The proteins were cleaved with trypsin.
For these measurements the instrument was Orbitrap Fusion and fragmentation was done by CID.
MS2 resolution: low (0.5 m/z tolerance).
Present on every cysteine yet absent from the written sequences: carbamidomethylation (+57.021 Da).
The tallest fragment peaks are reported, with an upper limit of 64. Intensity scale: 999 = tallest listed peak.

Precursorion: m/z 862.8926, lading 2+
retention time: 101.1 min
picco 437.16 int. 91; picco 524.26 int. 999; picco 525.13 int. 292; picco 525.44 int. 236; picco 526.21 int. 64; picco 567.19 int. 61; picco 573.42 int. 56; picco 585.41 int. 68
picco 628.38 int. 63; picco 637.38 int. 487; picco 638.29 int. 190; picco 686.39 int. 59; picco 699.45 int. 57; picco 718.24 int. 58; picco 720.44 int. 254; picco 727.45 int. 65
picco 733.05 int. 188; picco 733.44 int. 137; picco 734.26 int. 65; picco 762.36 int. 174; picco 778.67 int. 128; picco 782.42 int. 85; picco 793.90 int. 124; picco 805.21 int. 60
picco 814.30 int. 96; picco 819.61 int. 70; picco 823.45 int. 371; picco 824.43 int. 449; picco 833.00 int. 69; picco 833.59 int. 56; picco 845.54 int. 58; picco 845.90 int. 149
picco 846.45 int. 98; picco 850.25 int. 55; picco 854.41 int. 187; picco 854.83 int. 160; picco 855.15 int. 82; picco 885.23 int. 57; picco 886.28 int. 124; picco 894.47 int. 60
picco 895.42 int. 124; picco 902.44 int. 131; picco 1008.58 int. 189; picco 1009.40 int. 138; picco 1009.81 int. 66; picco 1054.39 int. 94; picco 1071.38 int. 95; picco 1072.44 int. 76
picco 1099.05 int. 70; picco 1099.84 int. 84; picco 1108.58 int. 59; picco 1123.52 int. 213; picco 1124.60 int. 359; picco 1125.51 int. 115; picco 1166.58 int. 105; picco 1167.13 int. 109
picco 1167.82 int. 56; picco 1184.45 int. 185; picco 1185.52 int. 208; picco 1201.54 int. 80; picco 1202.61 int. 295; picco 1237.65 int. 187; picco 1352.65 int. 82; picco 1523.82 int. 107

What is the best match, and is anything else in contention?
1. TTGNDLDNAWISFDR 99%

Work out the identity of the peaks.
| m/z | ion |
|---|---|
| 437.16 | y3 +FDR |
| 524.26 | y4 +S |
| 637.38 | y5 +I |
| 823.45 | y6 +W |
| 894.47 | y7 +A |
| 1008.58 | y8 +N |
| 1123.52 | y9 +D |
| 733.44 | y12^2 +NDL |
| 902.44 | b9 |
| 1201.54 | b11 +WI |
| 585.41 | b6-NH3 |
| 699.45 | b7-H2O |
| 814.30 | b8-NH3 |
| 1071.38 | b10-NH3 |
| 525.13 | y4 13C |
| 638.29 | y5 13C |
| 1009.40 | y8 13C |
| 1072.44 | b10-NH3 13C |

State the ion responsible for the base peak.
The peak at m/z 524.26 is y4: the last 4 residues (SFDR), charge 1+.

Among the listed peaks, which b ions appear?
b9 and b11.